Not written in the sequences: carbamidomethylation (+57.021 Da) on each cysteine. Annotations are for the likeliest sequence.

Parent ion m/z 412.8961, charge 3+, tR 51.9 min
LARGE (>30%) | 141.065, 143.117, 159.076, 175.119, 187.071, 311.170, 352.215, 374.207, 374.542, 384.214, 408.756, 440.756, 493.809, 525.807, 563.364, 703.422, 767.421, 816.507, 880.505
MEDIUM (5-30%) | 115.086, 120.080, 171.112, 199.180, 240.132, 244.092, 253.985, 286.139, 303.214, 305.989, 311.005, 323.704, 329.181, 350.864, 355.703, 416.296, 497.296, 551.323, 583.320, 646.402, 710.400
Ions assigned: 175.119: y1 +R, 303.214: y2 +K, 416.296: y3 +L, 563.364: y4 +F, 710.400: y5 +M[Oxidation], 355.703: y5²⁺, 767.421: y6 +G, 384.214: y6²⁺, 880.505: y7 +L, 440.756: y7²⁺, 497.296: y8²⁺ +L, 525.807: y9²⁺ +G, 583.320: y10²⁺ +D, 187.071: b2 +AD, 244.092: b3 +G, 646.402: y5-CH4SO, 323.704: y5-CH4SO²⁺, 703.422: y6-CH4SO, 352.215: y6-CH4SO²⁺, 816.507: y7-CH4SO, 408.756: y7-CH4SO²⁺, 493.809: y9-CH4SO²⁺, 551.323: y10-CH4SO²⁺, 159.076: a2, 143.117: int GL-CO, 171.112: int GL, 286.139: int DGL, 120.080: imm. F
Candidates, best first:
1. ADGLLGM[Oxidation]FLKR, probability 99%
PTMs: oxidation on M7; Formula: C55H93N15O15S; Calculated monoisotopic mass: 1235.6696 Da; Matched intensity: 77%; Bonds covered: 10 of 10; Protein match: ER membrane protein complex subunit 1 (EMC1, Q8N766); Residues whose order the peaks leave open: none

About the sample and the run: The sample analysed here came from Homo sapiens. The protease here was trypsin. The peptide ions were fragmented by HCD.